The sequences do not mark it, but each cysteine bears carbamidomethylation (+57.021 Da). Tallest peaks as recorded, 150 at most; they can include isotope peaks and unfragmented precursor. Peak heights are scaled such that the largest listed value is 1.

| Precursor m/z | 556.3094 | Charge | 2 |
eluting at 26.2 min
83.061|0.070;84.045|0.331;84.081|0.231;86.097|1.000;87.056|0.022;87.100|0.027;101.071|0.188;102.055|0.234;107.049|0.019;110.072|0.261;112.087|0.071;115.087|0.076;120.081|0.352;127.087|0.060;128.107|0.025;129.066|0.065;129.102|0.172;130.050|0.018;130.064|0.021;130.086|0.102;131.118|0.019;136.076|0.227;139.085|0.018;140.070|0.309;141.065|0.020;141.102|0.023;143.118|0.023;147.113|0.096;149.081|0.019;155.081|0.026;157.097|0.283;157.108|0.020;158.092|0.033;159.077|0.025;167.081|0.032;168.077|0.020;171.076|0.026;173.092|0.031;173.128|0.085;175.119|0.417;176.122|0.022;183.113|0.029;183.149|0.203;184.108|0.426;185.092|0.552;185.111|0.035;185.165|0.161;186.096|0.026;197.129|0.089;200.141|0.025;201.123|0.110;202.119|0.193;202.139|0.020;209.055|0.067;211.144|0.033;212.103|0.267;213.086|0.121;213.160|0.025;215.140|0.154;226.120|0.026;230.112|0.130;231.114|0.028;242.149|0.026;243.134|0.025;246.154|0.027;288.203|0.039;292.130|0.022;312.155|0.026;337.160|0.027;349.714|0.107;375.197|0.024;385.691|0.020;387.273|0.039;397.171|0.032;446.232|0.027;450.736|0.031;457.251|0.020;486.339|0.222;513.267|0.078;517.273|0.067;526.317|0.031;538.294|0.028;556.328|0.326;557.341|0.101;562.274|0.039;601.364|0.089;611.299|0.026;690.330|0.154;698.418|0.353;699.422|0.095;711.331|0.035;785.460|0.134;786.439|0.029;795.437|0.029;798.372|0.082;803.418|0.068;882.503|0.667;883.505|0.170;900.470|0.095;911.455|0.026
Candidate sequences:
#1 QTPSPDVVLR [99%]
Mods: none
Elemental formula: C48H82N14O16
Mass error: +0.8 ppm
Intensity explained: 43%
Bond coverage: 8 of 9
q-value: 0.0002
Organism: Homo sapiens
Peak assignments: {"84.05": "immonium Q-NH3", "86.10": "immonium L/I", "87.10": "immonium L/I M+1", "101.07": "a1", "112.09": "immonium R-NH3", "157.11": "y1-H2O", "158.09": "y1-NH3", "175.12": "y1", "176.12": "y1 M+1", "202.12": "a2", "212.10": "b2-H2O", "213.09": "b2-NH3", "230.11": "b2", "231.11": "b2 M+1", "288.20": "y2", "312.16": "internal-PDV", "349.71": "y6^2", "387.27": "y3", "397.17": "b4-NH3", "486.34": "y4", "601.36": "y5", "698.42": "y6", "699.42": "y6 M+1", "785.46": "y7", "882.50": "y8", "883.51": "y8 M+1"}

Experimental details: The sample originates from Homo sapiens. Protein cleavage by trypsin. The peptide ions were fragmented by HCD; the mass spectrometer was Q Exactive HF.